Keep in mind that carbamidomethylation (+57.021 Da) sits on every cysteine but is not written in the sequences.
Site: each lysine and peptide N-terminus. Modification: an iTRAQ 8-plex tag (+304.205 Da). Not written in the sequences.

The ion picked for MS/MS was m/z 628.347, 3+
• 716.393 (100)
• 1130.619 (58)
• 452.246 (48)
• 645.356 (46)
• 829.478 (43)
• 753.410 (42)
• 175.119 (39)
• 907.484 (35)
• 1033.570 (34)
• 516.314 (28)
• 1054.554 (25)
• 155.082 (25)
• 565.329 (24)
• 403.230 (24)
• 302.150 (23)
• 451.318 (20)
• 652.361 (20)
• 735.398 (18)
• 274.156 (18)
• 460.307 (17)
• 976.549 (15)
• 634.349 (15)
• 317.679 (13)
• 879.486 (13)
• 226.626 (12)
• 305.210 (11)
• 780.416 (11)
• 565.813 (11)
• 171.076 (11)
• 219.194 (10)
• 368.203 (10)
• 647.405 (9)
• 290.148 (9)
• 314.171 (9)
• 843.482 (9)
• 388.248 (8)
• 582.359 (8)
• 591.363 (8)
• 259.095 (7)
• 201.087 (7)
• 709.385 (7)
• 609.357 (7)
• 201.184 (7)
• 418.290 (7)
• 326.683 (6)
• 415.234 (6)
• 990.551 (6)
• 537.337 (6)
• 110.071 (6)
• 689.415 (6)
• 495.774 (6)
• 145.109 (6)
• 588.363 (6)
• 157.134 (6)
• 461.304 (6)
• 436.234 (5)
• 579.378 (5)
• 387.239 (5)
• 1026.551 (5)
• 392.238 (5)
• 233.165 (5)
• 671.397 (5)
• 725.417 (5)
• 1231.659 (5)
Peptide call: M[+15.9949]LSTPGFLAELIDR
Match confidence: 99%
Runners-up: nothing close
Mods: oxidation on M1
Elemental formula: C77[13C]7H139N20[15N]O25S
Monoisotopic mass: 1882.0177 Da
Bonds covered: 13 of 13
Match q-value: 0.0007
Protein: AAA+ ATPase domain-containing protein (PTTT1_LOCUS27488, A0A8J9T7K3)
Organism: Phaeodactylum tricornutum
Peak annotations: {"716.393": "y6", "1130.619": "y10", "452.246": "b1", "645.356": "y5", "829.478": "y7", "753.410": "b4", "175.119": "y1", "907.484": "b6", "1033.570": "y9", "516.314": "y4", "1054.554": "b7", "155.082": "PG internal", "565.329": "b2", "403.230": "y3", "302.150": "PGF internal", "652.361": "b3", "735.398": "b4-H2O", "976.549": "y8", "634.349": "b3-H2O", "879.486": "a6", "305.210": "cleaved tag", "565.813": "y10++", "290.148": "y2", "314.171": "LAE internal", "843.482": "b6-CH4SO", "201.087": "AE internal", "415.234": "PGFL internal", "990.551": "b7-CH4SO", "537.337": "a2", "689.415": "b4-CH4SO", "588.363": "b3-CH4SO", "725.417": "a4", "1231.659": "y11"}

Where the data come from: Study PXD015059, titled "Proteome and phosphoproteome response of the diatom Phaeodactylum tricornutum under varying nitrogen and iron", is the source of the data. The sample was taken from Phaeodactylum tricornutum. Experimental condition: material: cells. Digestion enzyme: trypsin. Data were collected on LTQ Orbitrap Velos.